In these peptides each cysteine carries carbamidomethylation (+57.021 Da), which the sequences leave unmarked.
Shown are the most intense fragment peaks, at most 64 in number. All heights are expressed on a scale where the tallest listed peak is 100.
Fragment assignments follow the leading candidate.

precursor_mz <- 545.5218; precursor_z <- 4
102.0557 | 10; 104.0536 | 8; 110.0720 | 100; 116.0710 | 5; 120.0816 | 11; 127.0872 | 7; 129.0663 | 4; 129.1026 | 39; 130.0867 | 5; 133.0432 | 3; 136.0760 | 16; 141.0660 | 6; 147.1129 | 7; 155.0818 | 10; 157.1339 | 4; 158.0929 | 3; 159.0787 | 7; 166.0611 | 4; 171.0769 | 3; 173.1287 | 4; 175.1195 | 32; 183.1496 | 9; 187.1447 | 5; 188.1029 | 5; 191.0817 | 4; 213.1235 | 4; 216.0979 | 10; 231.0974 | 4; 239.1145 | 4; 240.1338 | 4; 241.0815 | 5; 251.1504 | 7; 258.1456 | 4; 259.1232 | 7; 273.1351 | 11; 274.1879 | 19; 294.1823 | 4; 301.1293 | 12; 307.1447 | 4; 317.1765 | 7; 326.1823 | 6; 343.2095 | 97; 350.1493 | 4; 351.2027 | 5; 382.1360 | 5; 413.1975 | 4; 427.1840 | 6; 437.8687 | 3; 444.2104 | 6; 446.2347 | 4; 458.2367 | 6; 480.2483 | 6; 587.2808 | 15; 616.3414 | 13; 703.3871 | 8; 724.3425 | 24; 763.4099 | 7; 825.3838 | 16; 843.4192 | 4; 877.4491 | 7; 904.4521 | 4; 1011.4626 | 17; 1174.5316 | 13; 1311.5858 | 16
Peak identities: 102.0557 [imm E], 110.0720 [imm H], 127.0872 [internal GP-CO], 136.0760 [imm Y], 155.0818 [internal GP], 158.0929 [y1-NH3+], 175.1195 [y1+], 239.1145 [internal TH], 240.1338 [b2-H2O+], 251.1504 [internal LH], 258.1456 [b2+], 273.1351 [internal HY-CO], 301.1293 [internal HY], 326.1823 [y3-NH3+], 343.2095 [y3+], 350.1493 [internal YW], 382.1360 [internal HED], 413.1975 [y7++], 427.1840 [b4-NH3+], 437.8687 [y10+++], 444.2104 [b4+], 458.2367 [y4+], 587.2808 [y5+], 724.3425 [y6+], 825.3838 [y7+], 1011.4626 [y8+], 1174.5316 [y9+], 1311.5858 [y10+]
Likeliest peptide: KEEGPITLHYWTHEDPAR (prob. 99%)
Modifications: none | Error: +4.0 ppm | Backbone bonds with an ion: 11 of 17 | Protein: ABC transporter substrate-binding protein (HMPREF9195_00521, A0AA87NSU5) | Neutral mass: 2178.058 Da

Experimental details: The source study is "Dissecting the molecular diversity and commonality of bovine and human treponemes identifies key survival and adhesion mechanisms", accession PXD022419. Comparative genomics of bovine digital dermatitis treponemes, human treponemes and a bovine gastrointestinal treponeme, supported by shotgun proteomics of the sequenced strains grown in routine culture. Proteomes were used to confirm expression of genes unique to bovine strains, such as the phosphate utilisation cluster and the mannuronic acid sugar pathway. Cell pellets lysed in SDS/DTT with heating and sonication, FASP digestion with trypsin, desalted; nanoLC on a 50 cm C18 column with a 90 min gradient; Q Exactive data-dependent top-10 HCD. Recorded for this sample: material: cell pellet. enzyme=trypsin. Instrument: Q Exactive.